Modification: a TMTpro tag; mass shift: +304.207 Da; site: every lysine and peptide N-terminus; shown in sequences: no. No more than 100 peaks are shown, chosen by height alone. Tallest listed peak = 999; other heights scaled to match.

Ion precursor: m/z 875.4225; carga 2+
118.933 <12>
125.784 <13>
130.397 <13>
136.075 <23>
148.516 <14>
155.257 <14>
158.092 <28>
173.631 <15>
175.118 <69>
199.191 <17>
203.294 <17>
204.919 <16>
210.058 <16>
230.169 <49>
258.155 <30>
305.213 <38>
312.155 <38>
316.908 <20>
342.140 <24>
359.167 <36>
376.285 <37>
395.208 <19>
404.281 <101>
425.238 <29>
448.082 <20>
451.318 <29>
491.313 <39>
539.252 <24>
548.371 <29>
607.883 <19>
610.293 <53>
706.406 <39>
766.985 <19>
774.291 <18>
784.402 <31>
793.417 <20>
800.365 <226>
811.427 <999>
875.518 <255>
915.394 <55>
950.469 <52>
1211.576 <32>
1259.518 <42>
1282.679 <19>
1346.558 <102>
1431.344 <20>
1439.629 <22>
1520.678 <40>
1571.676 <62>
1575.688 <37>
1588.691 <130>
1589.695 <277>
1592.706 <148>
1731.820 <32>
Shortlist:
#1 VSSQEDW(+3.99)AYNSR (0.90)
Mods: oxidation to kynurenine on W7
Precursor mass error: +0.8 ppm
From protein: Beta-mannosidase (Manba, Q8K2I4)
Protein's organism: Mus musculus
Precursor neutral mass: 1748.830 Da
Residues whose order the peaks leave open: S3-Q4, Y9-S11
Peak identities: [(136.075, "Y immonium"), (158.092, "y1-NH3"), (175.118, "y1"), (305.213, "whole tag"), (359.167, "y3-NH3"), (376.285, "a1"), (404.281, "b1"), (491.313, "b2"), (539.252, "y4"), (610.293, "y5"), (706.406, "b4"), (800.365, "y6"), (915.394, "y7"), (950.469, "b6"), (1211.576, "b8"), (1259.518, "y10"), (1346.558, "y11")]

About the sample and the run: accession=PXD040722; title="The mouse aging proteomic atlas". The sample is from Mus musculus. The sample: strain: C57BL/6J; genotype: wild type; mixed in run: ages 6, 15, 24 and 30 months. Enzymatic digestion was performed using trypsin. Instrument: Orbitrap Fusion Lumos.